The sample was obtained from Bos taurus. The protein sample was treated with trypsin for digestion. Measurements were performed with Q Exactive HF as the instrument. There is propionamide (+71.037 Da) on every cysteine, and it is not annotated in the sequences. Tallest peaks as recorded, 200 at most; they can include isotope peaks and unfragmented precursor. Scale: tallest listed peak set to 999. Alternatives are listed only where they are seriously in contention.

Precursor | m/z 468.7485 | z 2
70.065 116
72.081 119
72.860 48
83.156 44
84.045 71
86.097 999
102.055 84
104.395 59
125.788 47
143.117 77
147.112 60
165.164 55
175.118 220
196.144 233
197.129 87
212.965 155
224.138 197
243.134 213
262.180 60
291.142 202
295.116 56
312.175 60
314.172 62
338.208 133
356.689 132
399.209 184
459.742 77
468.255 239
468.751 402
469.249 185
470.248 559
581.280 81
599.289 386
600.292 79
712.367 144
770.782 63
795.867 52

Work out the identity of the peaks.
175.118,y1 +R
312.175,y2 +H
399.209,y3 +S
599.289,y5 +EA
712.367,y6 +L
356.689,y6++
338.208,b3 +(-17.03)-QLL
581.280,y5-H2O
291.142,y5-H2O++
84.045,a1
197.129,a2
459.742,precursor-H2O++
468.751,precursor++
243.134,internal LE
314.172,internal LEA
86.097,L/I immonium
102.055,E immonium
469.249,precursor++ 13C
600.292,y5 13C

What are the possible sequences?
(-17.03)-QLLEASHR
How sure: near certain

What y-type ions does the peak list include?
y1, y2, y3, y5 and y6.

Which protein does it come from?
Aspartate dehydrogenase domain-containing protein (ASPDH, A0AAA9RUK0), residues 271 to 278.

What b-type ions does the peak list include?
b3.